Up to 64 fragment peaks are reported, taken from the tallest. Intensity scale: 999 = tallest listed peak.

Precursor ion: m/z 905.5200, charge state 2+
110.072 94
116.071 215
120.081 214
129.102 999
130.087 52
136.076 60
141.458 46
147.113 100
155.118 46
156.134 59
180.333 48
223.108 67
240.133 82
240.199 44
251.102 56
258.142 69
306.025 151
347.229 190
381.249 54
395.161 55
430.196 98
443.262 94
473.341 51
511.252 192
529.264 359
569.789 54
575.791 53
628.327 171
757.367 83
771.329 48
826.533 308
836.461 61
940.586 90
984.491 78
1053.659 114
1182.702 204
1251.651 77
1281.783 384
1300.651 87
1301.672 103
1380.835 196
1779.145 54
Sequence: DGEKVVEINPGLLVTVK, 0.99
Elemental formula: C81H140N20O26
Theoretical neutral mass: 1809.0248 Da
Mass error: +0.4 ppm
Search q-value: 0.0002
Species: Homo sapiens
Observed mass: 1809.025 Da
Fragment ions:
y1-H2O: 129.102
y1-NH3: 130.087
y1: 147.113
internal-EK-H2O: 240.133
internal-EK: 258.142
y3: 347.229
internal-PGLL: 381.249
b4: 430.196
b5-H2O: 511.252
b5: 529.264
b11++: 569.789
b6: 628.327
b7: 757.367
y8: 826.533
y9: 940.586
b9: 984.491
y10: 1053.659
y11: 1182.702
b12: 1251.651
y12: 1281.783
y13: 1380.835

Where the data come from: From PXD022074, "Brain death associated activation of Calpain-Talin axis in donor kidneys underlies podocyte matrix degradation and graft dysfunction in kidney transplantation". organism=Homo sapiens. Experimental condition: run type: fraction series; material: kidney cortex biopsy, pooled; fraction: gel slice 15. Enzyme used for proteolysis: trypsin. The mass spectrometer used for acquisition was Q Exactive HF.